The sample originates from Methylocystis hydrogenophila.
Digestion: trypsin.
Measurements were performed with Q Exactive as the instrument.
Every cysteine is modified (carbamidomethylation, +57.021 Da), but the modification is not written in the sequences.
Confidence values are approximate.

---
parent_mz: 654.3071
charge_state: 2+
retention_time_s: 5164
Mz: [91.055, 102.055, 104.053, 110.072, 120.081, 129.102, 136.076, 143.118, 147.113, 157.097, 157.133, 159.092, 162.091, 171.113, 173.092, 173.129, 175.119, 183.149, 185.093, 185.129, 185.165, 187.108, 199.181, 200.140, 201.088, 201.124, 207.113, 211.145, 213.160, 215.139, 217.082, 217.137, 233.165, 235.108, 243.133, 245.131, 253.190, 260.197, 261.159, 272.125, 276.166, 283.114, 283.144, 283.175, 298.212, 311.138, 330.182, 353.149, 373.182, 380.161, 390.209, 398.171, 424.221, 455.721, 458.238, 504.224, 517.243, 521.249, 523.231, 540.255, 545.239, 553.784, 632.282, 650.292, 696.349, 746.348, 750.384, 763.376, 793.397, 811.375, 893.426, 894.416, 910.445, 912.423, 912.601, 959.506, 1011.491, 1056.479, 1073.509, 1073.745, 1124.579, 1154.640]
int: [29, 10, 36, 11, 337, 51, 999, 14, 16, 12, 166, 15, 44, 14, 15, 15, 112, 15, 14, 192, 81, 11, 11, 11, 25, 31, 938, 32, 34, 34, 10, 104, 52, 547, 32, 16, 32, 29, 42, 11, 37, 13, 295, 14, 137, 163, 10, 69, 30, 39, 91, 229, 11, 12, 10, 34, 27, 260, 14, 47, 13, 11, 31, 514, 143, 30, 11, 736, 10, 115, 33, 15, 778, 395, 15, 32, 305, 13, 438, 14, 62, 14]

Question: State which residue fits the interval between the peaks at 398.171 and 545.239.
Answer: Gap 147.068: phenylalanine (F), residue mass 147.068.

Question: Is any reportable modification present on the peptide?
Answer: Nope.

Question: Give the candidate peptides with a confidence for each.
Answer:
#1 SFYFLEMNTR, very strong

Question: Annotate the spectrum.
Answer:
| m/z | ion |
|---|---|
| 102.055 | immonium E |
| 104.053 | immonium M |
| 120.081 | immonium F |
| 136.076 | immonium Y |
| 175.119 | y1 |
| 207.113 | a2 |
| 215.139 | int(LE-CO) |
| 233.165 | int(FL-CO) |
| 235.108 | b2 |
| 243.133 | int(LE) |
| 261.159 | int(FL) |
| 276.166 | y2 |
| 283.144 | int(FY-CO) |
| 311.138 | int(FY) |
| 373.182 | y3-NH3 |
| 380.161 | b3-H2O |
| 390.209 | y3 |
| 398.171 | b3 |
| 424.221 | int(YFL) |
| 504.224 | y4-NH3 |
| 517.243 | a4 |
| 521.249 | y4 |
| 545.239 | b4 |
| 632.282 | y5-H2O |
| 650.292 | y5 |
| 746.348 | y6-NH3 |
| 763.376 | y6 |
| 893.426 | y7-NH3 |
| 910.445 | y7 |
| 1056.479 | y8-NH3 |
| 1073.509 | y8 |
Apparently also in the isolation window: AIIVTDGVFSMR [z=2] - b2 185.129, b3 298.212, y6 696.349, y7 811.375, y8 912.423, y9 1011.491, y10 1124.579